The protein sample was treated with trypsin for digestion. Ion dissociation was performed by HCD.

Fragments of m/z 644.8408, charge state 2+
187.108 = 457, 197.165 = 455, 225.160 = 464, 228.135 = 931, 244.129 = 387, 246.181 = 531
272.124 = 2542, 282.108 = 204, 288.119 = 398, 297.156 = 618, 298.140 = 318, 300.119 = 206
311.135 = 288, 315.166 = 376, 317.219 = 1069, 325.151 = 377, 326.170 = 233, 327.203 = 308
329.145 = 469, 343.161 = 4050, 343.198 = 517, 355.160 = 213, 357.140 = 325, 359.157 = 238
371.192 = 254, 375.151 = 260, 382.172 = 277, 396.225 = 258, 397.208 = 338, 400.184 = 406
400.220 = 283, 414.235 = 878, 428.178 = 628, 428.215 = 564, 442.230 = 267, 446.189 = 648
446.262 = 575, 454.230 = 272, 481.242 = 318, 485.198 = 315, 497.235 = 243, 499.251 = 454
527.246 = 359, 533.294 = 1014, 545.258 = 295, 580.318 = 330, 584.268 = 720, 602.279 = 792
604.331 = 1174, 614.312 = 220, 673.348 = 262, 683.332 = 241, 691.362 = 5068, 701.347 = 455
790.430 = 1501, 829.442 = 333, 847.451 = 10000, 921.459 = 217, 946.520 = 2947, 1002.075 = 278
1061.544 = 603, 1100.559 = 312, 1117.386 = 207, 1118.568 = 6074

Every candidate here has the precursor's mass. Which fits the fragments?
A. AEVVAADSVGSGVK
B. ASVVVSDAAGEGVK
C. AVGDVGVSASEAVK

C, sequence AVGDVGVSASEAVK.

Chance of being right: 0.99
Peak assignments: internal VS at 187.108, b3 at 228.135, internal GVS at 244.129, y2 at 246.181, internal VGD at 272.124, internal ASE at 288.119, a4 at 315.166, y3 at 317.219, b4-H2O at 325.151, internal GDVG at 329.145, b4 at 343.161, internal VGVS at 343.198, internal ASEA at 359.157, internal VGDV at 371.192, internal SASE at 375.151, a5 at 414.235, b5 at 442.230, y4 at 446.262, b6-H2O at 481.242, b6 at 499.251, y5 at 533.294, y6 at 604.331, y7-H2O at 673.348, y7 at 691.362, y8 at 790.430, y9-H2O at 829.442, y9 at 847.451, y10 at 946.520, y11 at 1061.544, y12-H2O at 1100.559, y12 at 1118.568